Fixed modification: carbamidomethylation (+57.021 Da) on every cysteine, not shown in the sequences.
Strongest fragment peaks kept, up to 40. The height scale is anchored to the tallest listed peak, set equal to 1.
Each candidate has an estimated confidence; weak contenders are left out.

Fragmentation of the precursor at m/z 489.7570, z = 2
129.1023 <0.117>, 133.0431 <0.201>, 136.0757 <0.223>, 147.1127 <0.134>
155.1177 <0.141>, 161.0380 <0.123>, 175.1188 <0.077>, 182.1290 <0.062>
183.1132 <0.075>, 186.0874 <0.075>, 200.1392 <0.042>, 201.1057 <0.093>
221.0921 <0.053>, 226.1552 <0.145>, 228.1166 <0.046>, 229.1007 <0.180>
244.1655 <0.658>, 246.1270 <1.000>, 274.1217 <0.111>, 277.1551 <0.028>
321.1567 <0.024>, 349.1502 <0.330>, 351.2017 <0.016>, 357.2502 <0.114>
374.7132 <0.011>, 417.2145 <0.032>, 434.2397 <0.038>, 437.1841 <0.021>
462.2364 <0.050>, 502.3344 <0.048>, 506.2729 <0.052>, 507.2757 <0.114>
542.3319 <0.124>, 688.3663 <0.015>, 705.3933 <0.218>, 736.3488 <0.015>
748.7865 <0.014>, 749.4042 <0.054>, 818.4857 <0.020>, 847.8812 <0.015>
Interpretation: CLVQSFPK, 0.95
Chemical formula: C44H71N11O12S
Calculated monoisotopic mass: 977.5004 Da
Mass error: -1.0 ppm
Matched intensity: 54%
Cleavages seen: 3 of 7
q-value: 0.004
Neutral mass: 977.499 Da
Fragment ions: 129.1023 (y1-H2O), 133.0431 (a1), 147.1127 (y1), 226.1552 (y2-H2O), 244.1655 (y2), 246.1270 (a2), 274.1217 (b2), 462.2364 (internal-VQSF), 688.3663 (y6-NH3), 705.3933 (y6)

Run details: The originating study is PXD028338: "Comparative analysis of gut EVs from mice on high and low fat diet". Taxon: Mus musculus. The sample: material: small intestine-derived extracellular vesicles; treatment: high-fat diet; extract: ultracentrifugation and sucrose cushion EV pellet. Digestion enzyme: trypsin. Measurements were performed with Q Exactive HF as the instrument.